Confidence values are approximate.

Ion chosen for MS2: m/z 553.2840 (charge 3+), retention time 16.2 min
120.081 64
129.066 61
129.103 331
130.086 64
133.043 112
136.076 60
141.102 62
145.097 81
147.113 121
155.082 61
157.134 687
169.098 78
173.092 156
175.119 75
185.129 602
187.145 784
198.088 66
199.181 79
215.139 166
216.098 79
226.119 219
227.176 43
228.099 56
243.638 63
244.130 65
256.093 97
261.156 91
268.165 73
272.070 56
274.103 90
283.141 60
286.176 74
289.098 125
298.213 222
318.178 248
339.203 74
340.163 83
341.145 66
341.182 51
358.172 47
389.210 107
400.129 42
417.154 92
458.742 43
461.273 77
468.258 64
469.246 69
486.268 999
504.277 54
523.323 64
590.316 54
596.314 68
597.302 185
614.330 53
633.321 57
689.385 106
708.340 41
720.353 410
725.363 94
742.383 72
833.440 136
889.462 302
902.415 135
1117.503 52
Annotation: y5 = 486.268; a2 = 157.134; b2 = 185.129; y1-H2O = 129.103; y3 = 318.178; b3 = 298.213; QP internal = 226.119; y6-NH3 = 597.302; AT internal = 173.092; y8 = 902.415; QC[+57.0215] internal = 289.098; y1 = 147.113; imm(C(cam)) = 133.043; y7-NH3 = 725.363; QC[+57.0215]Q internal = 417.154; y2 = 261.156; PAGN internal = 340.163; AT-CO internal = 145.097; SQ internal = 216.098; LL-CO internal = 199.181; PA internal = 169.098; LAT internal = 286.176; LAT-H2O internal = 268.165; y7 = 742.383; y5-NH3 = 469.246; SQ-H2O internal = 198.088; y2-NH3 = 244.130; b6-H2O = 523.323; y1-NH3 = 130.086; y5^2+ = 243.638; PA-CO internal = 141.102; AG internal = 129.066; AT-H2O internal = 155.082; y6 = 614.330; y10 = 1117.503; LL internal = 227.176
Candidate: ALLATASQC[+57.0215]QQPAGNK (0.99)
PTMs: carbamidomethylation on C9 | Formula: C68H116N22O24S | Calculated monoisotopic mass: 1656.8254 Da | Error: +2.9 ppm | Share of listed intensity explained: 64% | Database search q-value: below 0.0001 | Protein match: Adenylyl cyclase-associated protein 1 (Cap1, P40124) | Position in protein: 84-99 | Precursor neutral mass: 1656.830 Da

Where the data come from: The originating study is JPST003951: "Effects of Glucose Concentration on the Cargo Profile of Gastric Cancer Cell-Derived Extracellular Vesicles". Biological source: Mus musculus. Enzyme: trypsin. Note that the instrument was Q Exactive.